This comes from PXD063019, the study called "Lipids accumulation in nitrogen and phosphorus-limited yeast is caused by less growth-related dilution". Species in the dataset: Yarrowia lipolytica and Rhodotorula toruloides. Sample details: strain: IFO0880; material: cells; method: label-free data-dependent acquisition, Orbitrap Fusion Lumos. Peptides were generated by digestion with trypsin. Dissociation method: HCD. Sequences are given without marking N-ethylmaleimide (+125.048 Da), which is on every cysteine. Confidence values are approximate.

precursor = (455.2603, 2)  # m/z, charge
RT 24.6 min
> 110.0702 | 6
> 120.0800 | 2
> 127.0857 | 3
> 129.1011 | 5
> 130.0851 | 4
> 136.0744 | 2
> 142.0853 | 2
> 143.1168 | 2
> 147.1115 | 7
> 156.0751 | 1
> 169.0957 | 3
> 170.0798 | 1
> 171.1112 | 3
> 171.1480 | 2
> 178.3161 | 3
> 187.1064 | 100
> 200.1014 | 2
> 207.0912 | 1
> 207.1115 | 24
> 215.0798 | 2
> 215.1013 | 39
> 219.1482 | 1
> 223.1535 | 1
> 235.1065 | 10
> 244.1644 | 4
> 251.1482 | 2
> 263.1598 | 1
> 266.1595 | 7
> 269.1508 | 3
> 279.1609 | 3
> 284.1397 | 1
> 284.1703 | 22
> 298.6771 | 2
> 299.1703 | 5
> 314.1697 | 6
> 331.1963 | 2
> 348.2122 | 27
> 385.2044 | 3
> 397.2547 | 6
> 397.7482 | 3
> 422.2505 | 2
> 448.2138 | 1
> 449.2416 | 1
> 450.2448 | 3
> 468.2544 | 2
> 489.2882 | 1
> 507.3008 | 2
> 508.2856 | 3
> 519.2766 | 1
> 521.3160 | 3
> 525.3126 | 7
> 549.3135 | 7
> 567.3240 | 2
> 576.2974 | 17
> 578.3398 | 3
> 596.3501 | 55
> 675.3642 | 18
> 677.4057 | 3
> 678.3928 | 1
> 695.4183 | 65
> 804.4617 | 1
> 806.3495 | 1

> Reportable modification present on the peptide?
Negative.

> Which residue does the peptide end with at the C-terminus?
Lysine, symbol K.

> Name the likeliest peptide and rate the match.
- DVVAQIHK, probability 99%

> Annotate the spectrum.
mz,ion
147.1115,y1+ +K
284.1703,y2+ +H
397.2547,y3+ +I
525.3126,y4+ +Q
263.1598,y4++
596.3501,y5+ +A
298.6771,y5++
695.4183,y6+ +V
348.2122,y6++
397.7482,y7++ +V
215.1013,b2+ +DV
314.1697,b3+ +V
385.2044,b4+ +A
129.1011,y1-H2O+
130.0851,y1-NH3+
266.1595,y2-H2O+
507.3008,y4-H2O+
508.2856,y4-NH3+
678.3928,y6-NH3+
187.1064,a2+
143.1168,int. VA-CO
171.1112,int. VA
200.1014,int. AQ
223.1535,int. IH-CO
251.1482,int. IH
299.1703,int. VAQ
450.2448,int. AQIH
110.0702,imm H

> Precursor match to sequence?
The error is -2.1 ppm relative to the theoretical m/z of 455.2613.

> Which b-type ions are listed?
b2, b3 and b4.

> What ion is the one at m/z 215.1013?
What appears at m/z 215.1013 is b2+, namely the first 2 residues (DV), charge 1+.

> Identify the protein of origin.
60S ribosomal protein l2 (Rt10032_c10g4331, A0A511KLF9, Rhodotorula toruloides), residues 37 to 44 (shared; other genes: 2).